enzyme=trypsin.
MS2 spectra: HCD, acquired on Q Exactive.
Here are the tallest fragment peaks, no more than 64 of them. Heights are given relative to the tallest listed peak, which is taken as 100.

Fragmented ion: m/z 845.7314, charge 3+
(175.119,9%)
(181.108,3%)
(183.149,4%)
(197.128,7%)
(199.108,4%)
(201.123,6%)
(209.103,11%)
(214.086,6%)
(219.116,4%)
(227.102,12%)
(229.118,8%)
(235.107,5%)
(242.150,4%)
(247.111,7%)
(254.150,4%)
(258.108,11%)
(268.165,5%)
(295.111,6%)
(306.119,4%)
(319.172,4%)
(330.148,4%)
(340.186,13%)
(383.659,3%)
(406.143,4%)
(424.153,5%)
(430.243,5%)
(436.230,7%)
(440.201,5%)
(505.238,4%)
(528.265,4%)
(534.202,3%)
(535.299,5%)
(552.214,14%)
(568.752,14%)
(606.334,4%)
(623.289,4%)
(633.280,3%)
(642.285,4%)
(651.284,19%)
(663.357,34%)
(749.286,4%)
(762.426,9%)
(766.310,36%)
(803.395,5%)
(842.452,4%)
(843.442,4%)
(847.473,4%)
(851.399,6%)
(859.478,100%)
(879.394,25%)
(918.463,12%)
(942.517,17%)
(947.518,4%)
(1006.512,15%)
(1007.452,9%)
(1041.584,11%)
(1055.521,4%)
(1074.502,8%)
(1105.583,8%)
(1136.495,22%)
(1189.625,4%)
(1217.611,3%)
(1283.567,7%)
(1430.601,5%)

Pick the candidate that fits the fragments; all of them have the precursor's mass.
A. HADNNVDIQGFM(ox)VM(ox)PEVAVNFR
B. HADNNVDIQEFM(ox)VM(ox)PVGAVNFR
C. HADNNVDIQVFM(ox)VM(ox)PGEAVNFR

B, namely HADNNVDIQEFM(ox)VM(ox)PVGAVNFR. The b and y ions that match come to 12 for A, 23 for B and 12 for C.

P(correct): 99%
Annotated peaks: 859.478 = y8+ | 766.310 = b7+ | 663.357 = y6+ | 879.394 = b8+ | 1136.495 = b10+ | 651.284 = b6+ | 942.517 = y9-CH4SO+ | 1006.512 = y9+ | 552.214 = b5+ | 568.752 = b10++ | 1041.584 = y10-CH4SO+ | 258.108 = QE internal | 209.103 = b2+ | 1007.452 = b9+ | 175.119 = y1+ | 762.426 = y7+ | 1105.583 = y10+ | 229.118 = DI internal | 1283.567 = b11+ | 197.128 = PV internal | 247.111 = M(ox)V internal | 436.230 = y3+ | 201.123 = DI-CO internal | 851.399 = a8+ | 295.111 = FM(ox) internal | 535.299 = y4+ | 430.243 = y8++ | 440.201 = b8++ | 424.153 = EFM(ox) internal | 1430.601 = b12+ | 606.334 = y5+ | 242.150 = IQ internal | 406.143 = EFM(ox)-H2O internal | 306.119 = b3-H2O+ | 219.116 = M(ox)V-CO internal | 254.150 = PVG internal | 623.289 = a6+ | 749.286 = b7-NH3+ | 642.285 = b11++ | 842.452 = y8-NH3+ | 181.108 = a2+ | 633.280 = b6-H2O+ | 534.202 = b5-H2O+ | 383.659 = b7++